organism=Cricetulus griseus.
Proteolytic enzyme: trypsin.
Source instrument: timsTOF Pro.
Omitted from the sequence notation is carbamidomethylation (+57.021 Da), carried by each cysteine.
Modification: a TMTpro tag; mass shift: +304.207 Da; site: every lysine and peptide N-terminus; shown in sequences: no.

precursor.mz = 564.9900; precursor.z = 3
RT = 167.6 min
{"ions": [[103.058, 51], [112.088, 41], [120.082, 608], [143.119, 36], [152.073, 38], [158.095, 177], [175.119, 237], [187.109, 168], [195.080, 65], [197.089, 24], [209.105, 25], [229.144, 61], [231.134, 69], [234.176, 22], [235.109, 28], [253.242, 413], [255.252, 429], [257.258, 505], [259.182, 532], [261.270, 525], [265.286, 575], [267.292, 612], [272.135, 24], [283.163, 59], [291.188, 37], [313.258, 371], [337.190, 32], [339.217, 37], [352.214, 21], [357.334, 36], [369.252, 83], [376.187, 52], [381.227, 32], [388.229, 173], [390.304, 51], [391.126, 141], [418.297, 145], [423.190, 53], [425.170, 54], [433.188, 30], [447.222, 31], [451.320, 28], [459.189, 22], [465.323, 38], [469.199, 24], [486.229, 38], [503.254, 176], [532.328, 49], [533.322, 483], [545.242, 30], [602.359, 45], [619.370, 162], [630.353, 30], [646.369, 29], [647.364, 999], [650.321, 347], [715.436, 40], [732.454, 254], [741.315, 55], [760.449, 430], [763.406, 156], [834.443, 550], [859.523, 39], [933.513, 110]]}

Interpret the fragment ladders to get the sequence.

A precursor at m/z 564.9900 with charge 3+ means a neutral mass of 1691.948 Da.

The y ladder begins at 19.018 (water plus a proton) and is read from the C-terminus:
y1 175.119: +156.101 = R
y3 388.229: +213.110 = a gap that could be G + R, or N + V
y4 503.254: +115.025 = D
y5 650.321: +147.067 = F
y6 763.406: +113.085 = L/I
y7 834.443: +71.037 = A
y8 933.513: +99.070 = V
What is left from the last y ion to MH+: 759.44 = a stretch that the mass alone does not identify

b ions read from the N-terminal end; the starting point is a proton (1.007):
b1 418.297: +417.290 = L/I with the terminal +304.21
b2 533.322: +115.025 = D
b3 647.364: +114.042 = N
b4 760.449: +113.085 = L/I
b5 859.523: +99.074 = V

Partial sequence: LDNLVALFD<gap 213.110>R. Each L may be isoleucine.

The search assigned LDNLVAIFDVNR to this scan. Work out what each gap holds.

VN weighs 213.111, for the gap of 213.110.
Total: 1691.953 Da calculated, 1691.948 Da from the precursor.

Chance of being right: 99%
Peaks accounted for: 112.09 [Imm-R-NH3], 120.08 [Imm-F], 175.12 [y1], 272.14 [y2-NH3], 376.19 [internal IFD], 388.23 [y3], 390.30 [a1], 418.30 [b1], 447.22 [internal AIFD], 486.23 [y4-NH3], 503.25 [y4], 533.32 [b2], 619.37 [a3], 647.36 [b3], 650.32 [y5], 732.45 [a4], 760.45 [b4], 763.41 [y6], 834.44 [y7], 859.52 [b5], 933.51 [y8]